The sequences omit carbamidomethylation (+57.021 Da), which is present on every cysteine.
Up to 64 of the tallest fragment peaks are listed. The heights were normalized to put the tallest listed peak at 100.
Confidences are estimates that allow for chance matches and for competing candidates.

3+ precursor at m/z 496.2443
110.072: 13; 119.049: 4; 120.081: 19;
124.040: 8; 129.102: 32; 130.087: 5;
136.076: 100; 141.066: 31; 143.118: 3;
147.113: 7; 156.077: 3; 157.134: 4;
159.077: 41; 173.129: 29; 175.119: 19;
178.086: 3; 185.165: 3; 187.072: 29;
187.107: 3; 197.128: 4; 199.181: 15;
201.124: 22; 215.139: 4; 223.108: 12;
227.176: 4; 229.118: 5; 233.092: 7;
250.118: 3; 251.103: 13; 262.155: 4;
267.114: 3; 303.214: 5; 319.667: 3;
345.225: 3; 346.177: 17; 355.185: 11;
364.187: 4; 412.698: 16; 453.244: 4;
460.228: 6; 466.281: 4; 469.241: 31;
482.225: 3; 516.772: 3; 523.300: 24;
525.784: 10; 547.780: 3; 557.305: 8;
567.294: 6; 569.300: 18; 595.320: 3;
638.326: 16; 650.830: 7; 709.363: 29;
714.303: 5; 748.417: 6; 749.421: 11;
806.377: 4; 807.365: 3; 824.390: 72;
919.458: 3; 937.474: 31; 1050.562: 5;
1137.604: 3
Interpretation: GEYSLIDADGYKR - 99%
Precursor error: +0.7 ppm
Matched intensity: 74%
Cleavages seen: 11 of 12
Measured neutral mass: 1485.711 Da
Stretches of unproven order: G1-E2
Fragment matches:
110.072: 13 (unassigned); 119.049: 4 (unassigned); 120.081: 19 (unassigned);
124.040: 8 (unassigned); 129.102: 32 (unassigned); 130.087: 5 (unassigned);
136.076: 100 (immonium Y); 141.066: 31 (unassigned); 143.118: 3 (unassigned);
147.113: 7 (unassigned); 156.077: 3 (unassigned); 157.134: 4 (unassigned);
159.077: 41 (a2); 173.129: 29 (internal SL-CO); 175.119: 19 (y1);
178.086: 3 (unassigned); 185.165: 3 (unassigned); 187.072: 29 (b2);
187.107: 3 (unassigned); 197.128: 4 (unassigned); 199.181: 15 (internal LI-CO);
201.124: 22 (internal SL); 215.139: 4 (unassigned); 223.108: 12 (internal YS-CO);
227.176: 4 (internal LI); 229.118: 5 (internal ID); 233.092: 7 (internal YS-H2O);
250.118: 3 (unassigned); 251.103: 13 (internal YS); 262.155: 4 (y4 2+);
267.114: 3 (unassigned); 303.214: 5 (y2); 319.667: 3 (y5 2+);
345.225: 3 (unassigned); 346.177: 17 (y6-H2O 2+); 355.185: 11 (y6 2+);
364.187: 4 (internal YSL); 412.698: 16 (y7 2+); 453.244: 4 (unassigned);
460.228: 6 (unassigned); 466.281: 4 (y3); 469.241: 31 (y8 2+);
482.225: 3 (unassigned); 516.772: 3 (unassigned); 523.300: 24 (y4);
525.784: 10 (y9 2+); 547.780: 3 (unassigned); 557.305: 8 (unassigned);
567.294: 6 (unassigned); 569.300: 18 (y10 2+); 595.320: 3 (unassigned);
638.326: 16 (y5); 650.830: 7 (y11 2+); 709.363: 29 (y6);
714.303: 5 (unassigned); 748.417: 6 (unassigned); 749.421: 11 (unassigned);
806.377: 4 (y7-H2O); 807.365: 3 (y7-NH3); 824.390: 72 (y7);
919.458: 3 (y8-H2O); 937.474: 31 (y8); 1050.562: 5 (y9);
1137.604: 3 (unassigned)

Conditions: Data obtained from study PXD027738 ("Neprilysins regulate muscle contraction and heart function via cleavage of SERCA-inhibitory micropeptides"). The biological source of the sample is Drosophila melanogaster. The sample: material: third instar larvae; genotype: mef2-Gal4 > UAS-Nep4A::roGFP (muscle overexpression of GFP-tagged Nep4); treatment: bait: Nep4A::roGFP; extract: anti-GFP pull-down, on-bead tryptic digest. Digestion enzyme: trypsin. The peptides were measured on Q Exactive.